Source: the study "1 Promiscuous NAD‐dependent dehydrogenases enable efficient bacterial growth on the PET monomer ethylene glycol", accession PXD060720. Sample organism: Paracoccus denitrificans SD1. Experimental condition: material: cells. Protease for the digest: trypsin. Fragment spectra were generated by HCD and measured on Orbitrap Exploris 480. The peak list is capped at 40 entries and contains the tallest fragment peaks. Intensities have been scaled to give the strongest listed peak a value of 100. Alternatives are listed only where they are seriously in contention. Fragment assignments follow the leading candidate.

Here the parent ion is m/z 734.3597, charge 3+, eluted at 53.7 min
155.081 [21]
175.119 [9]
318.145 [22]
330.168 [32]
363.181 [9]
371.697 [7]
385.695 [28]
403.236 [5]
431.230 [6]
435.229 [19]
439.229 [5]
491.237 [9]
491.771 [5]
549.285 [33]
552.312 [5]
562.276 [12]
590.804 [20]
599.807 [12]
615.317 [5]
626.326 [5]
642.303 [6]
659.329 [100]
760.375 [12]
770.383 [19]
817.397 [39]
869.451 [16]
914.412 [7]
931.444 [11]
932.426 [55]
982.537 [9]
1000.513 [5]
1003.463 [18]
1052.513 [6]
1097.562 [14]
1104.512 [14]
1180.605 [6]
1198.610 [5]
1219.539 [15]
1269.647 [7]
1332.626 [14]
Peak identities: y1 (175.119) | y3 (363.181) | y4 (491.237) | y5 (562.276) | y6 (659.329) | y6²⁺ (330.168) | y7 (760.375) | y8 (817.397) | y9 (932.426) | y10 (1003.463) | y11 (1104.512) | y12 (1219.539) | y13 (1332.626) | y20²⁺ (1052.513) | b2 (155.081) | b3 (318.145) | b4 (431.230) | b7 (770.383) | b7²⁺ (385.695) | b8 (869.451) | b8²⁺ (435.229) | b9 (982.537) | b9²⁺ (491.771) | b10 (1097.562) | b10²⁺ (549.285) | b11 (1198.610) | b11²⁺ (599.807) | b12 (1269.647) | y6-NH3 (642.303) | y9-H2O (914.412) | b6-H2O (615.317) | b11-H2O (1180.605) | b11-H2O²⁺ (590.804) | b12-H2O²⁺ (626.326) | a4 (403.236) | int. TTHV (439.229)
Suggested sequence: PGYLTTHVLDTAN[Deamidated]GTPAQGMR
Confidence: almost certain
Chemical formula: C94H149N27O32S
Monoisotopic mass: 2200.0583 Da
Mass error: -0.5 ppm
Share of listed intensity explained: 96%
Bonds covered: 17 of 20
Protein: 5-hydroxyisourate hydrolase (Pden_3915, A1B8Y7)
Protein positions: 2-22
Protein's organism: Paracoccus denitrificans
Measured neutral mass: 2200.057 Da